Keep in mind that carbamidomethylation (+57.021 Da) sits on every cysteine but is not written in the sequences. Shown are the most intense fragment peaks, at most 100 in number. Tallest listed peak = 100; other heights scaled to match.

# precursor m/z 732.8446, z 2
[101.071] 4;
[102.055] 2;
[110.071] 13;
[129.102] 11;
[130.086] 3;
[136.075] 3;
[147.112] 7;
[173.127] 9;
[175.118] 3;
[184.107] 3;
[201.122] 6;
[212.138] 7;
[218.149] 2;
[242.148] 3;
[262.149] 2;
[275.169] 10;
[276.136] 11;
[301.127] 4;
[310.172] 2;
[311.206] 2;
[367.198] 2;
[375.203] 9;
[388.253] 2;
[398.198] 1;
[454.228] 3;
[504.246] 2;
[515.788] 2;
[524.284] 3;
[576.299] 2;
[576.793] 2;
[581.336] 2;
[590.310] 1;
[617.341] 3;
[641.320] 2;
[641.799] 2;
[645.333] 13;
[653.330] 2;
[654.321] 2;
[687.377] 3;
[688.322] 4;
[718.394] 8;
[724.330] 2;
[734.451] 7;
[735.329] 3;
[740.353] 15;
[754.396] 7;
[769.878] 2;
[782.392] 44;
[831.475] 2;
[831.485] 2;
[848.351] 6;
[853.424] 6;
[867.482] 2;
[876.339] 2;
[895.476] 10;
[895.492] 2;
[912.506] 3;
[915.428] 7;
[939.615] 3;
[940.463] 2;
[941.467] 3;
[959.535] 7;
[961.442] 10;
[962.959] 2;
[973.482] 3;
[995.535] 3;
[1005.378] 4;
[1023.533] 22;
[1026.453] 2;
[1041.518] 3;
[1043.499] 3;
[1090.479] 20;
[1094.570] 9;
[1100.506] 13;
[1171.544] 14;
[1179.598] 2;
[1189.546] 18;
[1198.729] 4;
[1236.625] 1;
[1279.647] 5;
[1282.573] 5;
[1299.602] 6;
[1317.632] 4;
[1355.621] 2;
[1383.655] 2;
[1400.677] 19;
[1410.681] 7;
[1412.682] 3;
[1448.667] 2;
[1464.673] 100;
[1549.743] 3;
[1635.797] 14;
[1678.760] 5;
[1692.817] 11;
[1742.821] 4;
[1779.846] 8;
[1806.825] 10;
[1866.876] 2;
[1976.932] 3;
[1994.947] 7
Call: M(+15.99)KVELCSFSGYK - 0.99
Monoisotopic mass: 1463.6789 Da | Share of listed intensity explained: 37% | Observed mass: 1463.675 Da | Order taken from the database: S7-F8
Fragment matches: 147.112 y1, 310.172 y2, 367.198 y3, 454.228 y4, 688.322 y6, 848.351 y7, 961.442 y8, 1090.479 y9, 1189.546 y10, 1317.632 y11, 276.136 b2, 375.203 b3, 504.246 b4, 617.341 b5, 129.102 y1-H2O, 130.086 y1-NH3, 1171.544 y10-H2O, 212.138 b2-CH4SO, 311.206 b3-CH4SO, 724.330 prec-NH3²⁺, 1464.673 prec, 102.055 immonium E, 136.075 immonium Y

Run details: The study's record names Homo sapiens and Mus musculus. The sample: method: HCD, Orbitrap MS/MS peak list (MaxQuant). Peptides were generated by digestion with trypsin. Fragment peaks have been charge-reduced to 1+ wherever their charge could be determined.